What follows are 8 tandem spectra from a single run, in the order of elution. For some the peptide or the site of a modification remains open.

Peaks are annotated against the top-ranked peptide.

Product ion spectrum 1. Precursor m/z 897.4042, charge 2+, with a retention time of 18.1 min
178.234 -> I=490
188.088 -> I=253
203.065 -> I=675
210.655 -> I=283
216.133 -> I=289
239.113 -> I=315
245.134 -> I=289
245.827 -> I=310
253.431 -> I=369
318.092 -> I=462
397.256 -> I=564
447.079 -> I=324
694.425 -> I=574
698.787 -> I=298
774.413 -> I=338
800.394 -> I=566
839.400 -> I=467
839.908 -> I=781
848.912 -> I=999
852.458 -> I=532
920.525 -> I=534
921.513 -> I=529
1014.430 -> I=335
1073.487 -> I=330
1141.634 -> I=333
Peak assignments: 397.26 y3 +HLK | 694.43 y6 +PVT | 920.53 y8 +PE | 203.07 b2 +SD | 318.09 b3 +D
Call: SDDSKSSS(+79.97)PEPVTHLK (confidence 0.40) or SDDSKS(+79.97)SSPEPVTHLK (confidence 0.30) or SDDSKSS(+79.97)SPEPVTHLK (confidence 0.10) or SDDS(+79.97)KSSSPEPVTHLK (confidence 0.10)

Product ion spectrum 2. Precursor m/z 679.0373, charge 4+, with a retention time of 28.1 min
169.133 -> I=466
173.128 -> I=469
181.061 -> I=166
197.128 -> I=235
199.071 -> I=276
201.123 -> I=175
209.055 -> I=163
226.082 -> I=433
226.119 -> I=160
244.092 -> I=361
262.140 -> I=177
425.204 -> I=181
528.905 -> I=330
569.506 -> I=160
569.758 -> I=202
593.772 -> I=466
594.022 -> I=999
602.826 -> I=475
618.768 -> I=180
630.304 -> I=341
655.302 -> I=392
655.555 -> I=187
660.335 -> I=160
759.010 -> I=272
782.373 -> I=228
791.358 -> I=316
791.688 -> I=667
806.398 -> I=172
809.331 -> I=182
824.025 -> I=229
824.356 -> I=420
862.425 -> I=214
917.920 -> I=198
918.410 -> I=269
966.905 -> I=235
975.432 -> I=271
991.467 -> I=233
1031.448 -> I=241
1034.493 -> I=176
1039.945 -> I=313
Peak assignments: 262.14 y2 +DK | 425.20 y3 +Y | 806.40 y7 | 602.83 y10++ +KRN | 660.34 y11++ +D | 782.37 y13++ +ED | 966.91 y16++ +S(+79.97)SD | 824.03 y21+++ | 244.09 b2 +EN | 917.92 y16-H3PO4++ | 975.43 y17-H3PO4++ | 1039.95 y18-H3PO4++ | 226.08 b2-H2O | 824.36 y21+++ isotope
Call: ENPPVEDS(+79.97)SDEDDKRNPGNLYDK (confidence 0.45) or ENPPVEDSS(+79.97)DEDDKRNPGNLYDK (confidence 0.40)

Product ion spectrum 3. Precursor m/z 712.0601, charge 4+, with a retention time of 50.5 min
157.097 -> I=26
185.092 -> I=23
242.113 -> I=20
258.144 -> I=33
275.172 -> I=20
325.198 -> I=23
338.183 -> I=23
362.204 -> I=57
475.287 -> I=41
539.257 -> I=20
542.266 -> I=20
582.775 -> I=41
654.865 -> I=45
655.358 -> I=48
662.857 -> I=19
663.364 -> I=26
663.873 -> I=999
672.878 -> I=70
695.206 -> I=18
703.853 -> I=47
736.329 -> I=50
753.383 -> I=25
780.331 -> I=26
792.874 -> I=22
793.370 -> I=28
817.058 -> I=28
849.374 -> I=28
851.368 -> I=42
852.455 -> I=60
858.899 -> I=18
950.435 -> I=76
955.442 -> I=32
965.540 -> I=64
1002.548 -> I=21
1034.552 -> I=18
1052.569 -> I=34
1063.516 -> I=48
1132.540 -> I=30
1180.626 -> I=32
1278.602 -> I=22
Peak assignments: 338.18 y2 +YR | 542.27 y8++ | 736.33 y12++ | 792.87 y13++ +L | 955.44 y16++ +PPM | 849.37 y21+++ | 185.09 b2 +SP | 157.10 a2 | 793.37 y13++ isotope
Call: SPDPERSS(+79.97)PPMLSADDAEYPREYR (confidence 0.70) or SPDPERS(+79.97)SPPMLSADDAEYPREYR (confidence 0.10) or S(+79.97)PDPERSSPPMLSADDAEYPREYR (confidence 0.05)

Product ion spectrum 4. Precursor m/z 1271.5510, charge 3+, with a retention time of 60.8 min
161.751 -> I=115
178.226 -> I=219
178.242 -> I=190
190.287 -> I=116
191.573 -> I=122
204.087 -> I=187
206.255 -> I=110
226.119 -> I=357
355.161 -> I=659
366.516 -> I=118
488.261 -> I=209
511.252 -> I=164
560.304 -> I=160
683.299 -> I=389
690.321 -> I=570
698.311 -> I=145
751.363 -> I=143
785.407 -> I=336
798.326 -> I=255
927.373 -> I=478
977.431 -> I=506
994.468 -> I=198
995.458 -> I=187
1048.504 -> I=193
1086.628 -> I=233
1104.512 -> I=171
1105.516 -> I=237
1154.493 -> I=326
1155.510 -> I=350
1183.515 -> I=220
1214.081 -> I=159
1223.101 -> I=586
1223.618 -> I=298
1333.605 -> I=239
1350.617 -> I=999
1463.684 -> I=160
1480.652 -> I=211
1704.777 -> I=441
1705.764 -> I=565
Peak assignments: 511.25 y4 | 683.30 y6 +GD | 798.33 y7 +D | 927.37 y8 +E | 1154.49 y10 +NI | 1350.62 y12 +PV | 1704.78 y15 +PQE | 1333.61 y12-NH3 | 488.26 b4-H3PO4 | 690.32 b6-H3PO4 | 977.43 b9-H3PO4 | 1105.52 b10-H3PO4 | 226.12 internal PQ | 355.16 internal PQE
Call: RYVS(+79.97)SDGTEKEEVTMQGMPQEPVNIEDGDNYSK (confidence 0.65) or RYVSS(+79.97)DGTEKEEVTMQGMPQEPVNIEDGDNYSK (confidence 0.25)

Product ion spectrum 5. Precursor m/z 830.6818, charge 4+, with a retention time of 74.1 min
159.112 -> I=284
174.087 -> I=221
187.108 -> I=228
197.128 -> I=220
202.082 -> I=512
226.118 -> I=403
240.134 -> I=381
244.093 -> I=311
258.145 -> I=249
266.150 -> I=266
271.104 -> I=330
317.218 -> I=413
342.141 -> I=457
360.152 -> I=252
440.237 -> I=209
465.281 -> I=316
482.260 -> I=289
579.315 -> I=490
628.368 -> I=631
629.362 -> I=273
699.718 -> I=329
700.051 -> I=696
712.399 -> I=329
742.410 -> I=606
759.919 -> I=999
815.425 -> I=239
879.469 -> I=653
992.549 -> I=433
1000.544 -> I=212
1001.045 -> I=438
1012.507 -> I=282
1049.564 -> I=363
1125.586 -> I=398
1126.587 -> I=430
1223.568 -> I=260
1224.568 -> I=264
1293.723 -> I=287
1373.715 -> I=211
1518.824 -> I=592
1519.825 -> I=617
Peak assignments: 317.22 y3 +GIK | 159.11 y3++ | 628.37 y6 +PVD | 742.41 y7 +N | 879.47 y8 +H | 440.24 y8++ | 992.55 y9 +I | 1293.72 y12 +TTV | 1518.82 y14 +PQ | 759.92 y14++ | 1000.54 y19++ | 699.72 y20+++ +P | 1373.72 y26++ | 202.08 b2 +NS | 360.15 b4 +SA | 1223.57 b12 | 815.43 y15-H2O++ | 271.10 b3-H2O | 342.14 b4-H2O | 1012.51 b11-H3PO4 | 1125.59 b12-H3PO4 | 174.09 a2 | 197.13 internal PV | 226.12 internal PQ | 240.13 internal PAA | 258.15 internal GSL | 266.15 internal PPA | 482.26 internal PAALE | 579.32 internal PPAALE | 700.05 y20+++ isotope | 1001.05 y19++ isotope | 1126.59 b12-H3PO4 isotope | 1224.57 b12 isotope | 1519.83 y14 isotope
Call: NSSAITS(+79.97)PKGSLPPAALEPQTTVIHNPVDGIK (confidence 0.70) or NSSAITSPKGS(+79.97)LPPAALEPQTTVIHNPVDGIK (confidence 0.15)

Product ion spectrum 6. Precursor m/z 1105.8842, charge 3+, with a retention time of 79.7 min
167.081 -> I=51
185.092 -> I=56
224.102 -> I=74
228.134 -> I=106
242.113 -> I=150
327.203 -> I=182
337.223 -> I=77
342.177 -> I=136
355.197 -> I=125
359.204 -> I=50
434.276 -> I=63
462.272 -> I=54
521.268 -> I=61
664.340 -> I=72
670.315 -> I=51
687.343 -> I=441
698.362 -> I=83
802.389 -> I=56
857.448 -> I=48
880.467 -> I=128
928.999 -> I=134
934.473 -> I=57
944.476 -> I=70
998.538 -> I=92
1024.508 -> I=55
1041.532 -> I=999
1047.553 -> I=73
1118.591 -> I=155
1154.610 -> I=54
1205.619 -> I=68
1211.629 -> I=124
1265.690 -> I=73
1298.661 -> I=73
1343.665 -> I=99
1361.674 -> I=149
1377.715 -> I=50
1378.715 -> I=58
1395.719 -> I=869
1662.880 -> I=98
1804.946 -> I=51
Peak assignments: 359.20 y3 +PSR | 687.34 y7 | 857.45 y9 +GL | 944.48 y10 +S | 1041.53 y11 +P | 521.27 y11++ | 1154.61 y12 +L | 1211.63 y13 +G | 1298.66 y14 +S | 1395.72 y15 +P | 698.36 y15++ | 1662.88 y18 +PGL | 880.47 y19++ +P | 929.00 y20++ +P | 228.13 b2 +LN | 342.18 b3 +N | 934.47 b9 | 1047.55 b10 +L | 1118.59 b11 +A | 1205.62 b12 +S | 670.32 y7-NH3 | 1024.51 y11-NH3 | 1377.72 y15-H2O | 1361.67 b14-H3PO4 | 167.08 internal SP-H2O | 185.09 internal SP | 224.10 internal PSG-H2O | 242.11 internal PSG | 355.20 internal GLPS | 462.27 internal PPPGL | 1378.72 y15-H2O isotope
Call: LNNLSPASHLASSS(+79.97)PPPGLPSGLPSGLPSGSPSR (confidence 0.75) or LNNLSPASHLASS(+79.97)SPPPGLPSGLPSGLPSGSPSR (confidence 0.20)

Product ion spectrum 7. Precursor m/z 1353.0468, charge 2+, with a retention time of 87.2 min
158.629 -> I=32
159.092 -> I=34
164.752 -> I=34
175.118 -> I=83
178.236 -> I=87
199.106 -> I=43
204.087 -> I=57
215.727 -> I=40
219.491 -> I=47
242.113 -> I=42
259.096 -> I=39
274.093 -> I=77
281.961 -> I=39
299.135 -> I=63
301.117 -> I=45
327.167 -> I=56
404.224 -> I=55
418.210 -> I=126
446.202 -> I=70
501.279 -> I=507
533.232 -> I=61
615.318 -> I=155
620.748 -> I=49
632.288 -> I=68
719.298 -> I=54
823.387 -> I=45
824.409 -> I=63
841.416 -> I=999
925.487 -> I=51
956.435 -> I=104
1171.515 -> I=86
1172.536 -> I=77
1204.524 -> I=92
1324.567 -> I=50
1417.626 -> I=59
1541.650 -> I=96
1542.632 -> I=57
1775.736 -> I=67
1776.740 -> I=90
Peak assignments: 175.12 y1 +R | 404.22 y4 +GTA | 501.28 y5 +P | 615.32 y6 +N | 841.42 y8 +PE | 956.44 y9 +D | 1171.52 y12 +GSA | 1541.65 y16-H3PO4 | 1775.74 y18-H3PO4 | 242.11 internal SPG | 299.14 internal PGSG | 327.17 internal PGTA | 446.20 internal PGSGF | 159.09 imm(W) | 1776.74 y18-H3PO4 isotope
Call: (+42.01)-ASPGSGFWSFGS(+79.97)EDGSADPENPGTAR (confidence 0.60) or (+42.01)-ASPGSGFWS(+79.97)FGSEDGSADPENPGTAR (confidence 0.10) or (+42.01)-ASPGSGFWSFGSEDGS(+79.97)ADPENPGTAR (confidence 0.10)

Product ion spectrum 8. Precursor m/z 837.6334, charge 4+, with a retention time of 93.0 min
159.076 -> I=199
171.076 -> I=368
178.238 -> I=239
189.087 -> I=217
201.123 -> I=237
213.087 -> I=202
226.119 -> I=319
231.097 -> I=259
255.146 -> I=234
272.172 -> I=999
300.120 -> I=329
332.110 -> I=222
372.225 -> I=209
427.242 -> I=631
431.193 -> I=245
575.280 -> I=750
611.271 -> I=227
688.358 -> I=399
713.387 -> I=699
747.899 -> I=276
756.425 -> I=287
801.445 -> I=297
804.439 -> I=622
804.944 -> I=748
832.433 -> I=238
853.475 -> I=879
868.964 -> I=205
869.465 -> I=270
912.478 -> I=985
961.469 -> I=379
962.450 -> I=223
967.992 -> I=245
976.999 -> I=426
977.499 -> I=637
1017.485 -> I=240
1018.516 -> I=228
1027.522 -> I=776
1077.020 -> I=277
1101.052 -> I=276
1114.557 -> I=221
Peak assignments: 272.17 y2 +PR | 575.28 y5 +SSE | 688.36 y6 +L | 801.45 y7 +L | 713.39 y12++ | 961.47 y16++ | 189.09 b2 +ST | 255.15 y2-NH3 | 912.48 y8-H2O | 747.90 y13-H3PO4++ | 804.44 y14-H3PO4++ | 868.96 y15-H3PO4++ | 977.00 y17-H3PO4++ | 1017.49 y17-NH3++ | 1027.52 y18-H3PO4++ | 1101.05 y19-H3PO4++ | 171.08 b2-H2O | 300.12 b3-H2O | 201.12 internal SL | 213.09 internal TE-H2O | 231.10 internal TE | 332.11 internal SED | 804.94 y14-H3PO4++ isotope | 869.47 y15-H3PO4++ isotope | 977.50 y17-H3PO4++ isotope
Call: STEESLSEDAFTESELS(+79.97)PIREELLSSEPR (confidence 0.90)
Modifications: phosphorylation on S17 | Bonds covered: 7 of 28 | Order not shown by the fragments: S1-T2, E3-E13, S14-S17, P18-E22, S25-E27, P28-R29

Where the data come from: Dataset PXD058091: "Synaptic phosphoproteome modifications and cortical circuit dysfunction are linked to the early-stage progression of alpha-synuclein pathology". This sample is of Mus musculus origin. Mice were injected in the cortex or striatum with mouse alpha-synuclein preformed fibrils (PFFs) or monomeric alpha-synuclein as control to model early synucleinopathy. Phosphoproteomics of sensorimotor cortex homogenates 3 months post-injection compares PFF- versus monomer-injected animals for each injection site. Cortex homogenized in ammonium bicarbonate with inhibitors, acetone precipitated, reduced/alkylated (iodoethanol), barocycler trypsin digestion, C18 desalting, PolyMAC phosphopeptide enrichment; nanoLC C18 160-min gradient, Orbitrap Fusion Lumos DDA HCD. The sample: strain: C57; material: sensorimotor cortex homogenate; treatment: alpha-synuclein preformed fibrils; time: 3 months post-injection; extract: phosphopeptide enrichment (PolyMAC). Digestion of the proteins employed trypsin. Instrument = Orbitrap Fusion Lumos; fragmentation = HCD.